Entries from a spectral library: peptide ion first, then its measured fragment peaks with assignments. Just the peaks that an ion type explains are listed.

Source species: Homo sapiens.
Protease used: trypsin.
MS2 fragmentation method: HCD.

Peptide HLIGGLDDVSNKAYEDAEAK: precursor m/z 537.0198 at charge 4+
478.279	100.0% [b5+]
613.291	60.9% [y11++]
896.403	56.8% [y8+]
129.103	53.8% [y1-H2O+]
821.419	53.3% [b8+]
251.151	48.7% [b2+]
825.366	45.5% [y7+]
591.364	43.5% [b6+]
218.151	36.3% [y2+]
223.156	27.0% [a2+]
346.225	23.9% [b3-H2O+]
662.303	22.9% [y6+]
533.260	22.5% [y5+]
418.231	21.4% [y4+]
147.113	21.2% [y1+]
187.109	20.4% [int. VS]
364.236	19.8% [b3+]
662.826	19.6% [y12++]
110.072	18.8% [Imm-H]
706.391	18.3% [b7+]
136.076	18.2% [Imm-Y]
720.340	17.2% [y13++]
563.369	16.6% [a6+]
777.851	16.6% [y14++]
231.062	16.0% [int. DD]
401.217	13.6% [int. SNKA]
512.753	13.4% [y9++]
604.781	13.2% [y11-NH3++]
450.284	12.7% [a5+]
130.087	12.5% [y1-NH3+]
1024.498	11.0% [y9+]
329.183	9.3% [y3-H2O+]
569.777	9.2% [y10++]
421.258	8.4% [b4+]
203.067	7.6% [int. DD-CO]
330.180	7.5% [int. SNK]
202.083	6.7% [int. SN]
347.194	6.3% [y3+]
316.115	5.9% [int. EDA]
243.147	5.4% [int. NK]
200.140	5.2% [y2-H2O+]
1225.570	5.2% [y11+]
Reliability: 99%

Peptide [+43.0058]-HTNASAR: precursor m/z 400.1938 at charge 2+
110.071	100.0% [Imm-H]
619.316	48.9% [y6+]
518.268	30.8% [y5+]
153.077	24.6% [a1+]
175.119	23.6% [y1+]
404.225	21.4% [y4+]
181.072	13.9% [b1+]
333.188	11.2% [y3+]
158.092	10.3% [y1-NH3+]
501.241	6.8% [y5-NH3+]
229.129	6.6% [y2-NH3+]
246.156	5.1% [y2+]
316.162	5.0% [y3-NH3+]
379.136	5.0% [b3-NH3+]
601.305	5.0% [y6-H2O+]
216.098	4.1% [int. TN]
387.199	3.4% [y4-NH3+]
287.135	2.1% [int. TNA]
282.120	2.0% [b2+]
264.109	2.0% [b2-H2O+]
386.215	1.9% [y4-H2O+]
112.087	1.8% [Imm-R-NH3]
186.087	1.5% [int. NA]
602.287	1.2% [y6-NH3+]
Reliability: 99%

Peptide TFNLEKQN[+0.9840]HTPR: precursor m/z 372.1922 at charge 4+
120.081	100.0% [Imm-F]
221.129	27.9% [a2+]
272.172	23.7% [y2+]
175.119	19.6% [y1+]
562.297	17.4% [y9++]
496.749	13.6% [y8-H2O++]
110.072	13.5% [Imm-H]
262.119	12.6% [int. FN]
200.140	12.5% [int. NL-CO]
619.319	12.2% [y10++]
505.755	11.7% [y8++]
625.304	11.0% [y5+]
441.234	10.9% [y7++]
510.280	9.7% [y4+]
462.237	9.4% [y11+++]
610.807	8.5% [y10-NH3++]
102.056	7.1% [Imm-E]
101.071	5.8% [Imm-Q]
553.292	5.8% [y9-H2O++]
413.215	5.8% [y10+++]
753.363	5.5% [y6+]
610.310	5.4% [y10-H2O++]
255.643	5.0% [y4++]
492.269	4.7% [y4-H2O+]
228.135	4.1% [int. NL]
375.200	3.8% [y9+++]
246.638	3.5% [y4-H2O++]
368.675	3.5% [y6-NH3++]
Reliability: 90%
Not ruled out: TFNLEKQ[+0.9840]NHTPR 5%

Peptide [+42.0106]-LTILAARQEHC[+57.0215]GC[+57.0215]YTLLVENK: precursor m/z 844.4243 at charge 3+
965.474	100.0% [b16++]
1138.078	83.0% [y19++]
1081.529	82.1% [y18++]
128.107	75.8% [a1+]
1024.980	69.3% [y17++]
239.139	64.5% [b2-H2O+]
352.221	63.3% [b3-H2O+]
129.102	59.5% [y1-H2O+]
257.148	54.4% [b2+]
1022.015	53.8% [b17++]
229.153	52.8% [a2+]
261.154	43.9% [y2+]
899.924	39.0% [b15-H2O++]
908.931	37.9% [b15++]
956.468	37.2% [b16-H2O++]
838.422	36.5% [precursor-H2O+++]
759.048	34.9% [y19+++]
147.112	34.0% [y1+]
989.473	32.9% [y16++]
110.071	32.7% [Imm-H]
489.263	32.1% [y4+]
1071.545	29.6% [b18++]
1073.018	29.5% [y18-NH3++]
390.198	29.3% [y3+]
372.189	28.4% [y3-H2O+]
1012.998	24.6% [b17-H2O++]
668.348	24.3% [b11++]
1038.585	22.0% [b9+]
588.330	21.3% [b10++]
776.873	17.5% [b13++]
858.403	16.0% [b14++]
Reliability: 99%